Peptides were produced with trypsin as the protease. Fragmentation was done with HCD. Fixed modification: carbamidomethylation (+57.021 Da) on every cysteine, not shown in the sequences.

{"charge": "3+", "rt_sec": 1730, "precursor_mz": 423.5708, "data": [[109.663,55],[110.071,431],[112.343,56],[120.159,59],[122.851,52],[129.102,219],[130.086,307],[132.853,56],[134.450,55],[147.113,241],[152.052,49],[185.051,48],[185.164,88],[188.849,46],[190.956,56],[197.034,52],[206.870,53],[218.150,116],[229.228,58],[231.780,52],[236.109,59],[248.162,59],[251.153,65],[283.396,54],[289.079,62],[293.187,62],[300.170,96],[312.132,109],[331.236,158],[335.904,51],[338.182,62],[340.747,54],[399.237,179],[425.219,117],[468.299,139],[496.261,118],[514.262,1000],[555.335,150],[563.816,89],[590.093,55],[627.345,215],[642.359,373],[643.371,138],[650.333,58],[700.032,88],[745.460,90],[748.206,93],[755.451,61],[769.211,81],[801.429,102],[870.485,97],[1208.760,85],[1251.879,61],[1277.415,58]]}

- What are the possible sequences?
  1. (ac)-RTVDLSSHLAK, probability 99%

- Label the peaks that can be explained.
  m/z 147.113: y1
m/z 218.150: y2
m/z 331.236: y3
m/z 468.299: y4
m/z 555.335: y5
m/z 642.359: y6
m/z 755.451: y7
m/z 870.485: y8
m/z 300.170: b2
m/z 399.237: b3
m/z 514.262: b4
m/z 627.345: b5
m/z 801.429: b7
m/z 129.102: y1-H2O
m/z 130.086: y1-NH3
m/z 496.261: b4-H2O
m/z 251.153: internal HL
m/z 312.132: internal SSH
m/z 338.182: internal SHL
m/z 425.219: internal LSSH
m/z 110.071: Imm-H

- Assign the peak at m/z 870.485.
  m/z: 870.485 | Ion: y8 | Description: the last 8 residues (DLSSHLAK), charge 1+

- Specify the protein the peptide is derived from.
  Dolichyl-diphosphooligosaccharide--protein glycosyltransferase subunit 1 (RPN1, P04843), residues 38 to 48.

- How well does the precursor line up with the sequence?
  With a calculated m/z of 423.5701, the error comes to +1.7 ppm.

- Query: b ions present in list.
  b2, b3, b4, b5 and b7.